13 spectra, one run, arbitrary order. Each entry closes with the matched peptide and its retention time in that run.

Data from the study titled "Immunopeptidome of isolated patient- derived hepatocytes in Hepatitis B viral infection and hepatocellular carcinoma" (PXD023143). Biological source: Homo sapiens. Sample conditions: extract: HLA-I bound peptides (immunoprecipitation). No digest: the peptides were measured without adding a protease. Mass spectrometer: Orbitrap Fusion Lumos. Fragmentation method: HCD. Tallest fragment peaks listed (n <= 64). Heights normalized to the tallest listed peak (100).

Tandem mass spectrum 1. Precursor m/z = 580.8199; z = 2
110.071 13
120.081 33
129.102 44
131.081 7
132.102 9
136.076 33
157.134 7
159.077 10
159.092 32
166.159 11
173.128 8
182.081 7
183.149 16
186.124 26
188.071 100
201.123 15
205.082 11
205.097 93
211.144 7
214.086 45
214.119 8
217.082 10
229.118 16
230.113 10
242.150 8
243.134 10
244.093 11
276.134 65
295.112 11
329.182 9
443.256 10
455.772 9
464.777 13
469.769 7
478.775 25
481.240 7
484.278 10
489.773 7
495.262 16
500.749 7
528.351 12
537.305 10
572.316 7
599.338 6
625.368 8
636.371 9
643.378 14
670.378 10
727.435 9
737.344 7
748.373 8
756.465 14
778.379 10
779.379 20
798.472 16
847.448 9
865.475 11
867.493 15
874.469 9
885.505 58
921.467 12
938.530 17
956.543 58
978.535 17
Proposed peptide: ASKKLDLEAW
Probability: 0.99
Fragment assignments:
a2	131.08
b2	159.08
imm. W	159.09
y1	205.10
y2	276.13
b8^2	443.26
b9-18^2	469.77
b9^2	478.78
b5	528.35
b6-18	625.37
b6	643.38
b7	756.47
b8-18	867.49
y7	874.47
b8	885.51
b9-18	938.53
b9	956.54
Eluted at 56.5 min

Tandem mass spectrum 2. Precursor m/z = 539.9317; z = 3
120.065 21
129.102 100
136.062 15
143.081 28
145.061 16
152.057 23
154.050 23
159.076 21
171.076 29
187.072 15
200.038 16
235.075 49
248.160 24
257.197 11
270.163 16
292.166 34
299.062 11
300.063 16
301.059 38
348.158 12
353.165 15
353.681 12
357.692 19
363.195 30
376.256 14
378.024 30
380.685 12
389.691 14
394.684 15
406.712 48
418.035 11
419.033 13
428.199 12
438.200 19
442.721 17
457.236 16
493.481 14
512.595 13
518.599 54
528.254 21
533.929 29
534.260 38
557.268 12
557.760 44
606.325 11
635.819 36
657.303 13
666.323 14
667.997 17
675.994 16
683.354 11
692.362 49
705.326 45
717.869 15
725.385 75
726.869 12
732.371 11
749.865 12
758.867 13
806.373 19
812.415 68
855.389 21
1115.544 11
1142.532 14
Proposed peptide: SM[Oxidation]IKNDTSGEYKKT
Probability: 0.99
Fragment assignments:
y1	120.07
internal SG	145.06
internal GE-28	159.08
b2-64	171.08
internal GE	187.07
b2	235.08
y2	248.16
internal KK	257.20
y4^2	270.16
internal YK	292.17
b3	348.16
b6^2	353.17
y6^2	363.20
y3	376.26
b7-18^2	394.68
y7^2	406.71
b8-18^2	438.20
y8^2	457.24
parent-64^3	518.60
parent-18^3	533.93
parent-17^3	534.26
y11^2	635.82
y12-18^2	683.35
y12^2	692.36
b6	705.33
y6	725.39
b13^2	749.87
b7	806.37
y7	812.42
y10	1142.53
Eluted at 20.8 min

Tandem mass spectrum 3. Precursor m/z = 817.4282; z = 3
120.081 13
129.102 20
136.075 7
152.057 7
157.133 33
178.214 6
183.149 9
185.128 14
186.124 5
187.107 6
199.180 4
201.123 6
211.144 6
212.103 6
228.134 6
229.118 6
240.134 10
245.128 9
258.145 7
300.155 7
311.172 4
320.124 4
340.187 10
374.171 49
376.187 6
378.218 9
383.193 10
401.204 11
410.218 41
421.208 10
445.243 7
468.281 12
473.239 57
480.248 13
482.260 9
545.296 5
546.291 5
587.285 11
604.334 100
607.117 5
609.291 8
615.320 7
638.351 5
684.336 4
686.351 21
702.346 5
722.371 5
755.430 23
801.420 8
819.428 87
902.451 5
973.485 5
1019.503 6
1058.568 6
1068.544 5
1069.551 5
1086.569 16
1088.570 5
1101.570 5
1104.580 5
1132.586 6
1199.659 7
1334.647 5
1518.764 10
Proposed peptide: AIDTVEDTKILFDGIPLEKM[Oxidation]SV
Probability: 0.99
Fragment assignments:
imm. F	120.08
a2	157.13
b2	185.13
y2-18	187.11
b3	300.16
internal FDG	320.12
internal PLE	340.19
internal LFD	376.19
y7-64^2	378.22
b4-18	383.19
b4	401.20
y7^2	410.22
internal PLEK	468.28
y4	480.25
b5-18	482.26
y5-64	545.30
y5	609.29
internal PLEKM[Oxidation]	615.32
internal PLEKM[Oxidation]S	702.35
y6	722.37
y7-64	755.43
y7-18	801.42
y7	819.43
b9	973.49
a10	1058.57
b10-17	1069.55
b10	1086.57
b11	1199.66
b14	1518.76
Eluted at 82.1 min

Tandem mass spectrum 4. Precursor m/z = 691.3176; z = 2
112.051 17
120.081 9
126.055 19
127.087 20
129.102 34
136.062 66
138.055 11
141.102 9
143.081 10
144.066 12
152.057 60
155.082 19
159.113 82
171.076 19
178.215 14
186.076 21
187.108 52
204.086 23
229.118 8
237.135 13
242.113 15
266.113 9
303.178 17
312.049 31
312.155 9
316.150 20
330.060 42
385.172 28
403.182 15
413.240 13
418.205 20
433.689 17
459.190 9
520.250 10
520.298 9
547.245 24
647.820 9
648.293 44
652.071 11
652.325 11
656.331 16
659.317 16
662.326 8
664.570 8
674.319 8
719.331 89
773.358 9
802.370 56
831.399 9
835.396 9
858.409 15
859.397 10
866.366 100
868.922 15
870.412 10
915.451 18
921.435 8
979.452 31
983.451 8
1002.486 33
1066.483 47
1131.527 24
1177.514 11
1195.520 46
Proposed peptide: SVESIM[Oxidation]ATEDRQ
Probability: 0.99
Fragment assignments:
a2	159.11
b2	187.11
internal VE	229.12
y2	303.18
b3	316.15
b4-18	385.17
b4	403.18
y3	418.21
y7^2	433.69
y4	547.25
y5	648.29
parent-64^2	659.32
y6	719.33
y7-64	802.37
y7	866.37
y8-64	915.45
y8	979.45
y9-64	1002.49
y9	1066.48
y10-64	1131.53
y10-18	1177.51
y10	1195.52
Eluted at 35.9 min

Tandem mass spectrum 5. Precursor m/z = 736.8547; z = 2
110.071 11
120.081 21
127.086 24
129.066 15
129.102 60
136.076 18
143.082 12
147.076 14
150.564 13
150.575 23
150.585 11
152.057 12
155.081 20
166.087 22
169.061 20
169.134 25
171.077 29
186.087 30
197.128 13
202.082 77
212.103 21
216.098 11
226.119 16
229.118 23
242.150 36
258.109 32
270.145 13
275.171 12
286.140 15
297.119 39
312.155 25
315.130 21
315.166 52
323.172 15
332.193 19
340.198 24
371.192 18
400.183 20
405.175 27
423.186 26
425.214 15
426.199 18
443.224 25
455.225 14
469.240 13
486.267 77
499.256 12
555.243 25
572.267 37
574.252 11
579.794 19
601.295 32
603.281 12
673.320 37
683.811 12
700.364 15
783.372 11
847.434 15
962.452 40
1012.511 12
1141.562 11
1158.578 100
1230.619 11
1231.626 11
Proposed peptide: EGQPVDFVDPNKQ
Probability: 0.99
Fragment assignments:
imm. F	120.08
y1-18	129.07
y1	147.08
b2-18	169.06
y2	275.17
b3-18	297.12
internal PVD	312.16
b3	315.13
internal PNK	340.20
internal VDPN	426.20
internal DPNK	455.23
y4-17	469.24
y4	486.27
y10^2	579.79
y5	601.30
internal PVDFVD	673.32
y6	700.36
y7	847.43
y8	962.45
y10-17	1141.56
y10	1158.58
Eluted at 52.2 min

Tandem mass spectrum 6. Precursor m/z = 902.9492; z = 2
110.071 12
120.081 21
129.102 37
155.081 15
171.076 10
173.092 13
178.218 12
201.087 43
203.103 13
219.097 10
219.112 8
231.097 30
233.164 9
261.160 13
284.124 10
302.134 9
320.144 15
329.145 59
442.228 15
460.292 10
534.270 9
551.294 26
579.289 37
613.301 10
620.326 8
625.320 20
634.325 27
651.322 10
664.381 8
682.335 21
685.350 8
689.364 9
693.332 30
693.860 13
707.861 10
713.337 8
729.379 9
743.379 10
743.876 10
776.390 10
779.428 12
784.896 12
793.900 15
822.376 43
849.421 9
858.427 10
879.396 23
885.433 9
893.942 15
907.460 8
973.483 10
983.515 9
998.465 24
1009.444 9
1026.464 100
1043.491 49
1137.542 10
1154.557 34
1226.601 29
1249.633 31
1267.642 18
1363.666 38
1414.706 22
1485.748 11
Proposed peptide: AEQLHNEGFKLFATEA
Probability: 0.99
Fragment assignments:
imm. H	110.07
imm. F	120.08
a2	173.09
b2	201.09
internal TE-28	203.10
y2	219.10
internal FA	219.11
internal TE	231.10
internal LF-28	233.16
internal LF	261.16
y3-18	302.13
y3	320.14
b3	329.15
b4	442.23
internal KLFA	460.29
a5	551.29
b5	579.29
b11-18^2	625.32
b11^2	634.33
y12^2	682.34
b6	693.33
b12^2	707.86
b13^2	743.38
b13^2+i	743.88
y7	779.43
b14-18^2	784.90
b14^2	793.90
b7	822.38
b15-18^2	849.42
b15^2	858.43
b8	879.40
parent-18^2	893.94
y9	983.52
a9	998.47
b9-17	1009.44
b9	1026.46
b10-17	1137.54
b10	1154.56
y11	1226.60
b11-18	1249.63
b11	1267.64
y12	1363.67
b12	1414.71
b13	1485.75
Eluted at 64.7 min

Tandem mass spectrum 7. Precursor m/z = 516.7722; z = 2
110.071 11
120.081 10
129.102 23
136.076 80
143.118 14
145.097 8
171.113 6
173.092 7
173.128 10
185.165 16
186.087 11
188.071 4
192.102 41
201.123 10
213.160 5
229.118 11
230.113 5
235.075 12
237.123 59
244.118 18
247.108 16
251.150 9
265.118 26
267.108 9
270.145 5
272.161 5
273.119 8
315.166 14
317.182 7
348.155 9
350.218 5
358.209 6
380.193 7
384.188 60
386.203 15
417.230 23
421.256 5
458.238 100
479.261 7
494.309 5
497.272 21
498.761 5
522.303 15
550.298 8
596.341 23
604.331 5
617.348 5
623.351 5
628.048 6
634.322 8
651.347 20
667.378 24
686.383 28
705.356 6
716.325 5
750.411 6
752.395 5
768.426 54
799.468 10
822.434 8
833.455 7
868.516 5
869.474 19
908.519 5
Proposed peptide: YTTAVIHEV
Probability: 0.99
Fragment assignments:
imm. H	110.07
imm. Y	136.08
internal AV-28	143.12
internal TA-28	145.10
internal AV	171.11
internal TA	173.09
internal VI-28	185.17
internal VI	213.16
y2-18	229.12
a2	237.12
b2-18	247.11
internal IH	251.15
b2	265.12
internal HE	267.11
internal TAV	272.16
b3-18	348.16
internal VIH	350.22
internal IHE	380.19
y3	384.19
internal AVIH	421.26
y4-18	479.26
y4	497.27
y5	596.34
y6	667.38
y7-18	750.41
y7	768.43
y8	869.47
Eluted at 49.6 min

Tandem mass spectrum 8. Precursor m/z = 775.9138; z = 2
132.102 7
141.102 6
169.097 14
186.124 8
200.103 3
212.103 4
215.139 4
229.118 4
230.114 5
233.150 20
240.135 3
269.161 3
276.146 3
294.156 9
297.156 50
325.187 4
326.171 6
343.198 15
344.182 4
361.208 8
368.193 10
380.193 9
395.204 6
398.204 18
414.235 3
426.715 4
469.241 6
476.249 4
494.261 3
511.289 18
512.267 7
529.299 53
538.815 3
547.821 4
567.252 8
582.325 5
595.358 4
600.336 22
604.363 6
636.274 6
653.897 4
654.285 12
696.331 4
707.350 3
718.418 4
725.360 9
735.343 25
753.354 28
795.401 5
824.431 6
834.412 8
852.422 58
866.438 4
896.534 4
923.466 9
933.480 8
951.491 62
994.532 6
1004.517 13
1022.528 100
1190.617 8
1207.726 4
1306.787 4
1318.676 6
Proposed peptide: GVHTGDSVVVAPAQTL
Probability: 0.99
Fragment assignments:
y1	132.10
internal AP-28	141.10
internal AP	169.10
internal AQ	200.10
internal QT-18	212.10
y2-18	215.14
internal QT	230.11
y2	233.15
internal APA	240.14
b3-18	276.15
b3	294.16
internal PAQ	297.16
y3-18	343.20
y3-17	344.18
y3	361.21
internal APAQ	368.19
b4	395.20
internal PAQT	398.20
y4-18	414.24
b9^2	426.72
b10^2	476.25
y5-18	511.29
y5-17	512.27
y5	529.30
b6	567.25
y6-18	582.33
y6	600.34
b7-18	636.27
b7	654.29
a8	725.36
b8-18	735.34
b8	753.35
a9	824.43
b9-18	834.41
b9	852.42
b10-18	933.48
b10	951.49
a11	994.53
b11-18	1004.52
b11	1022.53
b13	1190.62
b14	1318.68
Eluted at 57.4 min

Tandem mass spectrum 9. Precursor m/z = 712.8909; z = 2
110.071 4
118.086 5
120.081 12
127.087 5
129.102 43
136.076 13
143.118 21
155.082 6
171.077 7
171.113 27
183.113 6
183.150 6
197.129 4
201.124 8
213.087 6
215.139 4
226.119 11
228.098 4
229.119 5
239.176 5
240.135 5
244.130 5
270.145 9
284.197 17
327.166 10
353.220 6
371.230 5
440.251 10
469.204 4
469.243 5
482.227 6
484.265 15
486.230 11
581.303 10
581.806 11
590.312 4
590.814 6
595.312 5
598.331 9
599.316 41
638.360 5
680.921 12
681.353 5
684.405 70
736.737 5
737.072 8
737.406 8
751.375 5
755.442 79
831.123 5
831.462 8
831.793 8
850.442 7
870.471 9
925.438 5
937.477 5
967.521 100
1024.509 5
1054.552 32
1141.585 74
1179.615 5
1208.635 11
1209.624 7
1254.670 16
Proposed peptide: AVISSPDPVRGEVV
Probability: 0.99
Fragment assignments:
y1	118.09
a2	143.12
b2	171.11
internal IS-18	183.11
internal PV	197.13
internal IS	201.12
internal PD	213.09
internal EV	229.12
b3	284.20
b4-18	353.22
b4	371.23
b5-18	440.25
y9^2	484.27
internal PVRGEV	638.36
y7	755.44
y8	870.47
y9	967.52
y10	1054.55
y11	1141.59
b12	1208.64
y12	1254.67
Eluted at 57.5 min

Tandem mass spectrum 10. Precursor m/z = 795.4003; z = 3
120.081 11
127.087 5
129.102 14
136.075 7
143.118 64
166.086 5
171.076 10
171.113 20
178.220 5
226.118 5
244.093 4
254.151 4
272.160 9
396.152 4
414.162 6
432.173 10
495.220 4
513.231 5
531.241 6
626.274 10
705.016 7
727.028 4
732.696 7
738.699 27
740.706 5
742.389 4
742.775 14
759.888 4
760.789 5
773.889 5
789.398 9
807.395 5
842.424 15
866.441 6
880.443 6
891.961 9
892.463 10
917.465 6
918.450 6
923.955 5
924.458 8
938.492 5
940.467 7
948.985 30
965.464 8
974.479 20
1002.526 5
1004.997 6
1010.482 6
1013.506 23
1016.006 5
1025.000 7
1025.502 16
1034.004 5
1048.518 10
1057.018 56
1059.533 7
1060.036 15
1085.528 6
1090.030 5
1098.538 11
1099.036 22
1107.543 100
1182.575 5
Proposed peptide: GITSENVAERFGISREKQDTF
Probability: 0.99
Fragment assignments:
imm. F	120.08
a2	143.12
y1	166.09
b2	171.11
internal EN	244.09
b3-18	254.15
b3	272.16
internal TSEN	432.17
y18^3	705.02
y19^3	738.70
y12^2	742.39
parent-18^3	789.40
y14^2	842.42
y15^2	891.96
y15^2+i	892.46
y16-17^2	940.47
y16^2	948.99
y17-17^2	1005.00
y8	1010.48
y17^2	1013.51
y18^2	1057.02
b19^2	1059.53
b19^2+i	1060.04
y19-18^2	1098.54
y19-17^2	1099.04
y19^2	1107.54
Eluted at 60.4 min

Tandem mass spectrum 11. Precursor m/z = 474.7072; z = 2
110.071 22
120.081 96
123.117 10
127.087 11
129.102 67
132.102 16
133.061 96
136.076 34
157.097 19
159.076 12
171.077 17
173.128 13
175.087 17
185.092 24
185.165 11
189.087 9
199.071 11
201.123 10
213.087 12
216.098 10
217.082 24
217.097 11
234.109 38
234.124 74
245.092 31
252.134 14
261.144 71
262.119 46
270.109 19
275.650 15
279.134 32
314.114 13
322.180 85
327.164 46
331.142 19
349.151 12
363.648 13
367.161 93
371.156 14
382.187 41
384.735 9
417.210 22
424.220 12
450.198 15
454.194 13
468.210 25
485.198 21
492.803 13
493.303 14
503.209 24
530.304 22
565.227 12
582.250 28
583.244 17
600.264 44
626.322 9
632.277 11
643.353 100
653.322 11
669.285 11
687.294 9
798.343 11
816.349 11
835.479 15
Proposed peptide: NFSPPGDTN
Probability: 0.99
Fragment assignments:
imm. F	120.08
y1	133.06
y2-18	216.10
y2-17	217.08
y2	234.11
a2	234.12
b2-17	245.09
internal PPG	252.13
b2	262.12
internal PGD	270.11
b3-18	331.14
b3	349.15
internal PPGD	367.16
internal PGDT	371.16
internal PPGDT	468.21
y5-18	485.20
y5	503.21
y6-18	582.25
y6	600.26
y7-18	669.29
y7	687.29
b8-18	798.34
b8	816.35
Eluted at 41.8 min

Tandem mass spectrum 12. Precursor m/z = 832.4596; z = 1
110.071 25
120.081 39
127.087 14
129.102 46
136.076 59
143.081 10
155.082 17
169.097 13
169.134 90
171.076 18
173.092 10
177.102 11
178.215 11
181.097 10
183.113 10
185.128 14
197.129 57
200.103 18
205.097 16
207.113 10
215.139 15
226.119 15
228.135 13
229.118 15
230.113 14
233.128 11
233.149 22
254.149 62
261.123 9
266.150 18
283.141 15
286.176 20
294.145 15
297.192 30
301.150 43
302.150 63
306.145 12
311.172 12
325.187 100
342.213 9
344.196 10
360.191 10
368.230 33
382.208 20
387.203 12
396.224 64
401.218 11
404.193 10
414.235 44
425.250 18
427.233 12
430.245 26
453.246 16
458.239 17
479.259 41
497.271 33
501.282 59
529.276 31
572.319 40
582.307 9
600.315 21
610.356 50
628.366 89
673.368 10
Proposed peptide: GFPVGAATL
Probability: 0.99
Fragment assignments:
imm. F	120.08
a2	177.10
internal GAA	200.10
b2	205.10
y2-18	215.14
internal VGA	228.14
y2	233.15
internal PVG	254.15
y3-18	286.18
internal GAAT	301.15
b3	302.15
internal PVGA	325.19
internal FPV	344.20
internal PVGAA	396.22
b4	401.22
y5-18	414.24
a5	430.25
b5	458.24
internal PVGAAT	497.27
a6	501.28
b6	529.28
a7	572.32
b7-18	582.31
b7	600.32
y7-18	610.36
y7	628.37
Eluted at 72.7 min

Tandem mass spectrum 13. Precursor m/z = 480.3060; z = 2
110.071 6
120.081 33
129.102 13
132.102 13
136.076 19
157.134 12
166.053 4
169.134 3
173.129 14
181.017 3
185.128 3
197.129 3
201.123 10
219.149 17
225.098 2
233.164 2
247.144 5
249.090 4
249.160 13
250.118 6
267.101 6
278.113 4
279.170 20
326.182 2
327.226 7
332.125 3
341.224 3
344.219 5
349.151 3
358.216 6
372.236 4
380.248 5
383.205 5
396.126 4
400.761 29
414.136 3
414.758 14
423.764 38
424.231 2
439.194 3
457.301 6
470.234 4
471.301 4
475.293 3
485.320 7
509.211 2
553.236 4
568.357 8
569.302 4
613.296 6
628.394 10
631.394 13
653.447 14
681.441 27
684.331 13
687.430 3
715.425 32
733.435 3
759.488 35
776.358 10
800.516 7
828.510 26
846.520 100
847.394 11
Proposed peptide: ISKRPVFL
Probability: 0.99
Fragment assignments:
imm. F	120.08
y1	132.10
internal PV-28	169.13
a2	173.13
internal PV	197.13
b2	201.12
internal VF-28	219.15
internal VF	247.14
y2	279.17
b6^2	341.22
internal SKR	372.24
y6^2	380.25
b7^2	414.76
y7^2	423.76
parent-18^2	471.30
y4	475.29
b4	485.32
y5	631.39
a6	653.45
b6	681.44
y6	759.49
a7	800.52
b7	828.51
y7	846.52
Eluted at 48.5 min